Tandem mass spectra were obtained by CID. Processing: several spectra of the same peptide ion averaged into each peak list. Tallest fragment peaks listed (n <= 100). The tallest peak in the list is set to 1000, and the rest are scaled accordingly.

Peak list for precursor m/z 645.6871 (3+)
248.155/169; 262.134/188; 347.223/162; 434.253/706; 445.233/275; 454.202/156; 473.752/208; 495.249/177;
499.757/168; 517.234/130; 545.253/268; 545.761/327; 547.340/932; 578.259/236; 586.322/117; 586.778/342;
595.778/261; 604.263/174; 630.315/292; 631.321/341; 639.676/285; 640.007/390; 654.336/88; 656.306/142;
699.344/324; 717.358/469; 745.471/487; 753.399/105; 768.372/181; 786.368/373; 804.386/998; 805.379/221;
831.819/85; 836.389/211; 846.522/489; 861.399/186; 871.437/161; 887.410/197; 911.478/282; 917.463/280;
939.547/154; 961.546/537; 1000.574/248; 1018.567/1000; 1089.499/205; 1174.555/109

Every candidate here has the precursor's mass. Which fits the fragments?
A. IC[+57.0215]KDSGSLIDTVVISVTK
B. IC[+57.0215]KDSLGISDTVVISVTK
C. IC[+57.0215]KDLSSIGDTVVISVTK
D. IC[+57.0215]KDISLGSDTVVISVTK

Result: C, IC[+57.0215]KDLSSIGDTVVISVTK.

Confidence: 99%
Fragment annotation:
1018.567  y10
804.386  b7
547.340  y5
434.253  y4
961.546  y9
846.522  y8
745.471  y7
717.358  b6
640.007  parent-17^3
786.368  b7-18
586.778  b11-18^2
545.761  b10^2 isotope
699.344  b6-18
630.315  b5
639.676  parent-18^3
911.478  y17^2
917.463  b8
545.253  b10^2
595.778  b11^2
1000.574  y10-18
805.379  b7 isotope
1089.499  b10
248.155  y2
347.223  y3
517.234  b4